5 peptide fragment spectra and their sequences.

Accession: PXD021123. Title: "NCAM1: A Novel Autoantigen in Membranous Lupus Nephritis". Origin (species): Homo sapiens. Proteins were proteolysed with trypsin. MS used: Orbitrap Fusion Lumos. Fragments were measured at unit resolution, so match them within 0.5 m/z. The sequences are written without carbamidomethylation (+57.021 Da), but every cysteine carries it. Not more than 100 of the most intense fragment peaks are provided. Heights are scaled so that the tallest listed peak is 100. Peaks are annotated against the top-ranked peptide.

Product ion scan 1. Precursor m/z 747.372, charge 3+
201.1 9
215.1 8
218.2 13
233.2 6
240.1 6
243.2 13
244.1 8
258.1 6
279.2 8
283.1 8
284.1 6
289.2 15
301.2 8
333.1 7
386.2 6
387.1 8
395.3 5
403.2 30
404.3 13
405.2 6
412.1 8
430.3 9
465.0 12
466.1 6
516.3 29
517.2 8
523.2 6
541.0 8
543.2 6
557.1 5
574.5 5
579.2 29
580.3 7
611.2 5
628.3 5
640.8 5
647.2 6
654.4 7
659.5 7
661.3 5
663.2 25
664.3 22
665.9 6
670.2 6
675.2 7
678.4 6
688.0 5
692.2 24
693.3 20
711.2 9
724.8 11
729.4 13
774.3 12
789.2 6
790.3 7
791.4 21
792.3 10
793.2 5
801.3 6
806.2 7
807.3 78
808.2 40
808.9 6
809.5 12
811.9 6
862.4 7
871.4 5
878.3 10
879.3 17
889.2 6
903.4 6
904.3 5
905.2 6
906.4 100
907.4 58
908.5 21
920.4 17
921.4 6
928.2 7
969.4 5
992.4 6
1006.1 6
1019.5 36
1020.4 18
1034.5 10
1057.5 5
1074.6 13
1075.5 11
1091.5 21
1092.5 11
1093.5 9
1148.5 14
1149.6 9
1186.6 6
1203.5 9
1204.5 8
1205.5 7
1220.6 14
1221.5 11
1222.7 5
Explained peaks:
- y15^2+, 774.3
- y17^2+, 905.2
- b3, 301.2
- b5, 579.2
- b7, 807.3
- b8, 906.4
- b10, 1091.5
- b11, 1148.5
- b3-H2O, 283.1
- b7-NH3, 790.3
- b5 M+1, 580.3
- b7 M+1, 808.2
- b8 M+1, 907.4
Leading candidate: QDGMFDLVANGGASLTLVFER (good, 95%)
Formula: C98H154N26O32S
Monoisotopic mass: 2239.0943 Da
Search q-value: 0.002
Protein: Teneurin-3 (TENM3, Q9P273)
Organism: Homo sapiens

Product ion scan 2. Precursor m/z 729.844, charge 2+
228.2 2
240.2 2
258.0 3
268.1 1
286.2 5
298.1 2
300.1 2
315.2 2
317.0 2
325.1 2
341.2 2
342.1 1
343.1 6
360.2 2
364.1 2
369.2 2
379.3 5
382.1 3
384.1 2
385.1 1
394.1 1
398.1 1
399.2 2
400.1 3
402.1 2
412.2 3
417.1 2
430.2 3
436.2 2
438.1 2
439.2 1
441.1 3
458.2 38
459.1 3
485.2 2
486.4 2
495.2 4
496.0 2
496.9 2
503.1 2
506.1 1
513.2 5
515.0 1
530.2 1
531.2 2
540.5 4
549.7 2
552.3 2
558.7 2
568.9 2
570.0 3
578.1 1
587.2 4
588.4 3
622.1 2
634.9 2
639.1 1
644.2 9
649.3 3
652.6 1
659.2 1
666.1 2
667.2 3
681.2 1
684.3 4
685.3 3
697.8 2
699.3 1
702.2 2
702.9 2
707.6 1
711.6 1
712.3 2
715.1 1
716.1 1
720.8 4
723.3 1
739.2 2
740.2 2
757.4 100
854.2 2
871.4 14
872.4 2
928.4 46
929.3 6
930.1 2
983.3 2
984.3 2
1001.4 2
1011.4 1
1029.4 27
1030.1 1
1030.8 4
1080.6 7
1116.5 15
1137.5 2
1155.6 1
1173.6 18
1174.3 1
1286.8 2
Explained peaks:
- y3, 379.3
- y9, 1116.5
- y10, 1173.6
- b2, 286.2
- b3, 343.1
- b9, 1080.6
- b3-H2O, 325.1
- a3, 315.2
Leading candidate: ERGYETMVNFGR (good, 85%); else none of these (speculative, 15%)
Formula: C62H95N19O20S
Monoisotopic mass: 1457.6721 Da
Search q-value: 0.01
Protein: Receptor expression-enhancing protein 3 (REEP3, Q6NUK4)
Organism: Homo sapiens

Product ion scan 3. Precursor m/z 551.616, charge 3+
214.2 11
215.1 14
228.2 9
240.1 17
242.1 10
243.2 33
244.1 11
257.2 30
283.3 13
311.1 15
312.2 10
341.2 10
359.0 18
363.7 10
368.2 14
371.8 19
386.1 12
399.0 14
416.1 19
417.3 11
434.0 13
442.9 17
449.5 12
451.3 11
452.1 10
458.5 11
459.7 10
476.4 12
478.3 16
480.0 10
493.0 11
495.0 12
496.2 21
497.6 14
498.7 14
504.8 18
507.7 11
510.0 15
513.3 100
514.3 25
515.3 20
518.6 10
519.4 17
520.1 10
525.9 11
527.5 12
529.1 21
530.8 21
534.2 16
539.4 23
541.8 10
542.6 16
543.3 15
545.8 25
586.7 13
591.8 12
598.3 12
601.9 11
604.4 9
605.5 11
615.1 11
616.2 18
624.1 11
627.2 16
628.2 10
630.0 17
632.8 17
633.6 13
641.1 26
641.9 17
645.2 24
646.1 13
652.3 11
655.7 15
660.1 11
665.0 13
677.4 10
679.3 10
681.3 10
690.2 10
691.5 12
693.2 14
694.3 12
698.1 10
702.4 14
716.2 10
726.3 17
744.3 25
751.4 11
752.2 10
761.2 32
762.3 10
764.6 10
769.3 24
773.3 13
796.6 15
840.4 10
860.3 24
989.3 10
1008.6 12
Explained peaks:
- y5, 513.3
- y7, 769.3
- y8, 840.4
- y10^2+, 504.8
- b2, 242.1
- b7, 645.2
- b8^2+, 371.8
- b10^2+, 442.9
- b3-H2O, 311.1
- b7-H2O, 627.2
- y4 or b4, 416.1
- y5 M+1, 514.3
- b7 M+1, 646.1
Leading candidate: QLSSSAAPAAQQPPGSR (good, 90%)
Formula: C68H113N23O25
Monoisotopic mass: 1651.8278 Da
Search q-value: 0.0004
Protein: Two pore channel protein 1 (TPCN1, Q9ULQ1)
Organism: Homo sapiens

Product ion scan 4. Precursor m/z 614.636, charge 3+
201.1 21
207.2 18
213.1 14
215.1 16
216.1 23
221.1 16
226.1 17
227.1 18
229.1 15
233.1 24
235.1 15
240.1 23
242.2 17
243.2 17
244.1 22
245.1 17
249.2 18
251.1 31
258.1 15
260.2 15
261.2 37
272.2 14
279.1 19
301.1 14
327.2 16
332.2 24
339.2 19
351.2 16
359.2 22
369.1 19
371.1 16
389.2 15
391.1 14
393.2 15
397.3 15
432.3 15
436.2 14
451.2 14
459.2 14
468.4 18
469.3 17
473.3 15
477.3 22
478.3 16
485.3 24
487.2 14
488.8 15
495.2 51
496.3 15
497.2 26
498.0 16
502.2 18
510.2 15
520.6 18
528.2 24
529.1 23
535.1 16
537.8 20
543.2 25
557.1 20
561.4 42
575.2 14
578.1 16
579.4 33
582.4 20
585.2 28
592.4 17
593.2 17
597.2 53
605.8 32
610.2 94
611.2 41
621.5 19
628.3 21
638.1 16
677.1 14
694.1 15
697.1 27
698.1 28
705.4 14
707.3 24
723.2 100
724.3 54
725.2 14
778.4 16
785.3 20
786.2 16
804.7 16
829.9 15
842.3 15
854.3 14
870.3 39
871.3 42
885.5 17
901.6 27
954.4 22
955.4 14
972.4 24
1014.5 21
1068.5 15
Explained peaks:
- y2, 261.2
- y3, 332.2
- y4, 495.2
- y5, 610.2
- y6, 723.2
- y7, 870.3
- y9^2+, 543.2
- b2, 258.1
- b5, 628.3
- b7, 871.3
- b8, 972.4
- b3-H2O, 369.1
- b4-H2O, 497.2
- a3, 359.2
- b8-H2O or y8-NH3, 954.4
- y4 M+1, 496.3
- y5 M+1, 611.2
- y6 M+1, 724.3
Leading candidate: EKEQLENTFLDYANK (firm, 99%)
Formula: C81H124N20O29
Monoisotopic mass: 1840.8843 Da
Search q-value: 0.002
Protein: Calcium homeostasis modulator protein 5 (CALHM5, Q8N5C1)
Organism: Homo sapiens

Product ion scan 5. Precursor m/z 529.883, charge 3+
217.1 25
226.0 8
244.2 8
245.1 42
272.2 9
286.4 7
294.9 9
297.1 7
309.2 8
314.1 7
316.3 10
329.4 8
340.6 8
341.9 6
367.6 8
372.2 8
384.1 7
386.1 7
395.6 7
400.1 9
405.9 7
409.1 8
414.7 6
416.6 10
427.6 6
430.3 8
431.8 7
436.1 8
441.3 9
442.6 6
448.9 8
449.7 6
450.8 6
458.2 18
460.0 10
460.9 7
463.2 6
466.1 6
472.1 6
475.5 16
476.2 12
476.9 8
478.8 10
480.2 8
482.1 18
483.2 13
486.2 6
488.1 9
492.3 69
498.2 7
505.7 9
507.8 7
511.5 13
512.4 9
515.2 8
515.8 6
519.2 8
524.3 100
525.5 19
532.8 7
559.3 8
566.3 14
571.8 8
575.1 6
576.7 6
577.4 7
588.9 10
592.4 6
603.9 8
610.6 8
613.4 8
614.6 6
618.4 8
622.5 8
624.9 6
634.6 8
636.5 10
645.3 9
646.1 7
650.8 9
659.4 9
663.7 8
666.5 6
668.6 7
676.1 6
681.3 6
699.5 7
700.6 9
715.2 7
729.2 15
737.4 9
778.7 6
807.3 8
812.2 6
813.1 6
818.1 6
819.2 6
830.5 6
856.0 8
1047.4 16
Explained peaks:
- y8, 1047.4
- b2, 245.1
- b3, 316.3
- y2-H2O, 244.2
- a2, 217.1
Leading candidate: DEAGPAPPCM(ox)M(ox)HSR (good, 90%)
Formula: C62H98N20O23S3
Monoisotopic mass: 1586.6276 Da
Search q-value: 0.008
Protein: Tubulointerstitial nephritis antigen-like (TINAGL1, Q9GZM7)
Organism: Homo sapiens